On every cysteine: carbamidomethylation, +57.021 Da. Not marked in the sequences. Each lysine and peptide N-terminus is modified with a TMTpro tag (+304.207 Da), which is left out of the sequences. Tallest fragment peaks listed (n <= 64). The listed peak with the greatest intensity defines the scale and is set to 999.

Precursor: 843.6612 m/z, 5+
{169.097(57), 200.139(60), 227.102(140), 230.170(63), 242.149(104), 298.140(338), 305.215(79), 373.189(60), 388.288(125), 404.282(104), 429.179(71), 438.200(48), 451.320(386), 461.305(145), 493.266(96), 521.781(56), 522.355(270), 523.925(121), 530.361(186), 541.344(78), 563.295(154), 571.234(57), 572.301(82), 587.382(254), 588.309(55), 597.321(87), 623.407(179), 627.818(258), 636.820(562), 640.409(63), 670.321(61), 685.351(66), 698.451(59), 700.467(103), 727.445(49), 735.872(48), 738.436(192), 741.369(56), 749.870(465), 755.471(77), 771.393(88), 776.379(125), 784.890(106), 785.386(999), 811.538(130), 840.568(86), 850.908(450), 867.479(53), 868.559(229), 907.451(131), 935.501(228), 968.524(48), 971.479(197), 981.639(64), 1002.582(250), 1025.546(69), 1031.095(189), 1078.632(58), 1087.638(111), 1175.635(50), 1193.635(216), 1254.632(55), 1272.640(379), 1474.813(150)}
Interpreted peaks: 169.097 -> internal-PA, 227.102 -> internal-EP, 242.149 -> internal-LQ, 298.140 -> internal-PEA, 305.215 -> cleaved tag, 373.189 -> internal-MLQ, 404.282 -> b(1), 429.179 -> internal-PEAM, 451.320 -> y(1), 493.266 -> b(6)²⁺, 521.781 -> b(7)²⁺, 522.355 -> y(2), 530.361 -> internal-PK, 541.344 -> b(2), 563.295 -> b(8)-H2O²⁺, 571.234 -> internal-PAGTED, 572.301 -> b(8)²⁺, 587.382 -> internal-GPK, 588.309 -> y(9)-H2O²⁺, 597.321 -> y(9)²⁺, 623.407 -> y(3), 627.818 -> b(9)-H2O²⁺, 636.820 -> b(9)²⁺, 640.409 -> b(3), 670.321 -> internal-PEAMLQ, 685.351 -> b(10)²⁺, 698.451 -> internal-PKPA, 700.467 -> internal-LGPK, 727.445 -> b(4), 738.436 -> y(4), 749.870 -> b(11)²⁺, 776.379 -> b(12)-H2O²⁺, 785.386 -> b(12)²⁺, 811.538 -> internal-PKPAL, 850.908 -> b(13)²⁺, 867.479 -> y(5), 907.451 -> b(14)²⁺, 968.524 -> y(6), 971.479 -> b(15)²⁺, 1002.582 -> y(14)²⁺, 1025.546 -> y(7), 1031.095 -> y(15)²⁺, 1078.632 -> y(16)-H2O²⁺, 1087.638 -> y(16)²⁺, 1175.635 -> y(9)-H2O, 1193.635 -> y(9), 1254.632 -> b(9)-H2O, 1272.640 -> b(9), 1474.813 -> y(12)
Best match: VHVSEEGTEPEAMLQVLGPKPALPAGTEDTAK
Estimated probability: 99%
Modified residues: only the fixed ones
Molecular formula: C167[13C]21H308N40[15N]6O59S
Calculated mass: 4213.2762 Da
Share of listed intensity explained: 85%
Backbone bonds with an ion: 26 of 31
Protein match: Gelsolin (GSN, P06396)
Position in protein: 258-289
Taxon: Homo sapiens
Observed mass: 4213.270 Da
Residues the ladder does not order: P19-K20, P21-L23, P24-A25

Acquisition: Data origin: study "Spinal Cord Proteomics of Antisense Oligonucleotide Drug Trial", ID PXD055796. The sample comes from Homo sapiens. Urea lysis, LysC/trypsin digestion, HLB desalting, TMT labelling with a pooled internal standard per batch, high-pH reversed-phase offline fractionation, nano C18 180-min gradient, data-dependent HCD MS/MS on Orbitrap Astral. Experimental condition: run type: fraction series; material: spinal cord tissue; extract: high-pH reversed-phase peptide fraction; fraction: 86. Digestion enzyme: trypsin. Acquired on Orbitrap Astral with HCD.